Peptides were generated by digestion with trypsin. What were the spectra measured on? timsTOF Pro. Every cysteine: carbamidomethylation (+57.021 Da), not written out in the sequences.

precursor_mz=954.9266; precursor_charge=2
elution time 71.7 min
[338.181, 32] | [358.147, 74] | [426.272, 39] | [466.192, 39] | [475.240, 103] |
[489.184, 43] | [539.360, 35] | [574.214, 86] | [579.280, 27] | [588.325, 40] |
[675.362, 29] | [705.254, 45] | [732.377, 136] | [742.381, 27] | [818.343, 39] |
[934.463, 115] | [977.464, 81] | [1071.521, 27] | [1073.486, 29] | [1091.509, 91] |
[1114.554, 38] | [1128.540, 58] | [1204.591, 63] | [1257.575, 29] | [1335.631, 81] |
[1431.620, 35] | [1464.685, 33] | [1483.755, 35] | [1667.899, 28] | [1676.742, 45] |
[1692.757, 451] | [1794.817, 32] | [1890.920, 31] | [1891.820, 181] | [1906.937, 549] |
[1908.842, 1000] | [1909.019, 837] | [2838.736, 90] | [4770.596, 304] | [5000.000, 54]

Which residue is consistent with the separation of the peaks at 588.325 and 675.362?
Gap: 87.037 | Match: serine (S) | Residue mass: 87.032

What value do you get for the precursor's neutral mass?
Applying (m/z − 1.00728) × 2 yields 1907.839 Da.

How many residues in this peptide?
Number of residues: 16.

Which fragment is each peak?
338.181 → y2
475.240 → y3
489.184 → internal-PMEM
574.214 → b5
588.325 → y4
675.362 → y5
705.254 → b6
732.377 → y6
818.343 → b7
977.464 → y8
1073.486 → y9-H2O
1091.509 → y9
1204.591 → y10
1335.631 → y11
1464.685 → y12
1692.757 → y14
1908.842 → precursor

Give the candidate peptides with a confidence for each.
DTPMEMLNNMGSLHYR
Chance of being right: 0.99

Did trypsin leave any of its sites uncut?
Zero missed sites.

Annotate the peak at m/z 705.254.
m/z 705.254 = b6; the first 6 residues (DTPMEM), charge 1+.